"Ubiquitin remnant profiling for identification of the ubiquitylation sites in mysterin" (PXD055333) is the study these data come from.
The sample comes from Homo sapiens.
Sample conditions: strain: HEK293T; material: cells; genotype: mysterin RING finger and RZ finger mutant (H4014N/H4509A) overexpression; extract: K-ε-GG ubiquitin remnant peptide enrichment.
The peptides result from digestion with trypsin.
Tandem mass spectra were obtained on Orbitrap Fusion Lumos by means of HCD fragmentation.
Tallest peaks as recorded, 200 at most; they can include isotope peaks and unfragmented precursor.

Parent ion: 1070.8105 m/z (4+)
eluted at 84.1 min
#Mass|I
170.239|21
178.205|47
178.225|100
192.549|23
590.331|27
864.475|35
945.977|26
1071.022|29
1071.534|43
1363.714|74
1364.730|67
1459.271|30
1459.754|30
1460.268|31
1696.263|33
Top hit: FVHK[GG]EGLMVGHQPSTLPPELPSGPPGLPSPPLPEEALGTR
Estimated confidence: low
Observed mass: 4279.213 Da
Peak identities: y11(2+) = 590.331; y17(2+) = 864.475; y13 = 1363.714; b27(2+) = 1459.271; b12-H2O = 1459.754